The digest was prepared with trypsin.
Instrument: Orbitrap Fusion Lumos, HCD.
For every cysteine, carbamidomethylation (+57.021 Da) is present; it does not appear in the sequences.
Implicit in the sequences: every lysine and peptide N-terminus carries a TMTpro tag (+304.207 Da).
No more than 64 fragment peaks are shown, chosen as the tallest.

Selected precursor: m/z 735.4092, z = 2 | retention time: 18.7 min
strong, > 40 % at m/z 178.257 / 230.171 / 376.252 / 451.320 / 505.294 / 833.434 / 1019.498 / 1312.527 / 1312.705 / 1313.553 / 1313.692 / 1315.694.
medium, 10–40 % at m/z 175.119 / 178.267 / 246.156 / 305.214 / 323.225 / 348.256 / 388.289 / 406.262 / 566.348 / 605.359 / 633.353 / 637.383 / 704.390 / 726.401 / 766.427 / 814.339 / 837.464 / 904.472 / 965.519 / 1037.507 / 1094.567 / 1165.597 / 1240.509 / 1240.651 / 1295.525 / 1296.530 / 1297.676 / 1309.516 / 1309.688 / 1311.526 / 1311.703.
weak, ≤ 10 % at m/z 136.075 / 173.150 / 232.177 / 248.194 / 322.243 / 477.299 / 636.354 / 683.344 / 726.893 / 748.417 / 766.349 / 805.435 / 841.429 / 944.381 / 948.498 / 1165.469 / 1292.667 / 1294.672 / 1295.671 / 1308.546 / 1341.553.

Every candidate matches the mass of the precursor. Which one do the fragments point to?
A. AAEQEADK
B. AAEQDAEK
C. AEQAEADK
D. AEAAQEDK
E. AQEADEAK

Result: C, AEQAEADK. b and y ions matched: 10 for A, 6 for B, 14 for C, 8 for D and 8 for E.

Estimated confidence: near certain, 99%
Explained peaks:
y1 +K 451.320
y2 +D 566.348
y3 +A 637.383
y4 +E 766.427
y5 +A 837.464
y6 +Q 965.519
y7 +E 1094.567
b1 +A 376.252
b2 +E 505.294
b3 +Q 633.353
b4 +A 704.390
b5 +E 833.434
b6 +A 904.472
b7 +D 1019.498
y4-H2O 748.417
y6-NH3 948.498
a1 348.256
a2 477.299
a3 605.359
a5 805.435
p-H2O++ 726.401
p-NH3++ 726.893
whole tag 305.214